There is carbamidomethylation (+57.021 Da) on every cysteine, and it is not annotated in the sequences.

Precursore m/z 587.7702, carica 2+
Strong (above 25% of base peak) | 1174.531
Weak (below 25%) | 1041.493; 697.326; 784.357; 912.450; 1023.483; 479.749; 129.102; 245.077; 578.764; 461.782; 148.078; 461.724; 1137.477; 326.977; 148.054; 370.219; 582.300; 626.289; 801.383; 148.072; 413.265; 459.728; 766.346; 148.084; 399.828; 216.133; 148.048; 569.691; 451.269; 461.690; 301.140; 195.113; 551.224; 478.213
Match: RVNPDDSKED - high, 99%
Share of listed intensity explained: 75%; Backbone bonds with an ion: 6 of 9; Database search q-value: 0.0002; Neutral mass: 1173.526 Da
Fragment matches: 1174.531 = prec | 1041.493 = b9 | 697.326 = b6 | 784.357 = b7 | 912.450 = b8 | 1023.483 = b9-H2O | 245.077 = y2-H2O | 578.764 = prec-H2O^2 | 370.219 = b3 | 582.300 = b5 | 766.346 = b7-H2O | 478.213 = y4

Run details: Digestion was done with trypsin. Which instrument? Orbitrap Fusion Lumos. Processing: isotope clusters collapsed and converted to charge 1; other peaks left as measured.